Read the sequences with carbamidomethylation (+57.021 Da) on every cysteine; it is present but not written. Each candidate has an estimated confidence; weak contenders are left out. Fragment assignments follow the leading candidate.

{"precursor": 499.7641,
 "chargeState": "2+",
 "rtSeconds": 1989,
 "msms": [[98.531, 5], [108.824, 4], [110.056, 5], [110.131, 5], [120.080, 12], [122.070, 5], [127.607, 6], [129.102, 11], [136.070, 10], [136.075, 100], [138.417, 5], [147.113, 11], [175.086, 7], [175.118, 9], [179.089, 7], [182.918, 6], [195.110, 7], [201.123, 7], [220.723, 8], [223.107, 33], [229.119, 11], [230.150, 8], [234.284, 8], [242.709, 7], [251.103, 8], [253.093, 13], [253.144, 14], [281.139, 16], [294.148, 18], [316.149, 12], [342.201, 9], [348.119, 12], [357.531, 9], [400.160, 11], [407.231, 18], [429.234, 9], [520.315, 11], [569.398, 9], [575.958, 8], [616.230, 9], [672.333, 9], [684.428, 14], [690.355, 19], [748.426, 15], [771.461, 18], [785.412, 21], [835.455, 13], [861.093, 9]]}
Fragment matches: {"y1 +K": 147.113, "y2 +M(ox)": 294.148, "y3 +L": 407.231, "y4 +L": 520.315, "y6 +DI": 748.426, "y7 +S": 835.455, "b2 +YS": 251.103, "y1-H2O": 129.102, "y2-CH4SO": 230.150, "y5-CH4SO": 569.398, "y6-CH4SO": 684.428, "y7-CH4SO": 771.461, "b3-H2O": 348.119, "a2": 223.107, "int SDI": 316.149, "int DIL": 342.201, "int SDIL": 429.234, "immonium Y": 136.075}
Best hit: YSDILLM(ox)K
Posterior probability: 99%
PTMs: oxidation on M7
Elemental formula: C45H75N9O14S
Calculated monoisotopic mass: 997.5154 Da
Mass error: -1.8 ppm
Intensity explained: 55%
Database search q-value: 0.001
Species: Flavobacterium johnsoniae

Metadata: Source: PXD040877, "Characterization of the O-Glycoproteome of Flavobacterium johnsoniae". Sampled organism(s): Flavobacterium johnsoniae UW101. Experimental condition: strain: UW101; extract: SDS-PAGE gel bands, trypsin digest. The proteins had been digested by trypsin. Instrument of acquisition: Orbitrap Fusion Lumos.